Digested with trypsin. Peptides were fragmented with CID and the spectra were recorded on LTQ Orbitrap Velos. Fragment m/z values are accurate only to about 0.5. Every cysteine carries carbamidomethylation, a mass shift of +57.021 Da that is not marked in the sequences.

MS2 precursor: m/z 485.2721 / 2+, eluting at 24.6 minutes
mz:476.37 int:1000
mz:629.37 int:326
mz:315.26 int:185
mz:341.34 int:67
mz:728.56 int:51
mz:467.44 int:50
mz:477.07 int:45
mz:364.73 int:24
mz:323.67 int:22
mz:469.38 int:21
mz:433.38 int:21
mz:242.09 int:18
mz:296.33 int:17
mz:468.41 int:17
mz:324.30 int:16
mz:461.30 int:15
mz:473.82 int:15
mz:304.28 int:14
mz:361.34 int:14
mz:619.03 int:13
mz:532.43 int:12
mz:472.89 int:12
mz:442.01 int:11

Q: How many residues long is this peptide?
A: A total of 8 residues.

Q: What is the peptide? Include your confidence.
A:
1. QLVPVEER: very strong

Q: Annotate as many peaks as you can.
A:
315.26,y5++
341.34,b3+
364.73,y6++
433.38,y3+
476.37,parent-H2O++
629.37,y5+
728.56,y6+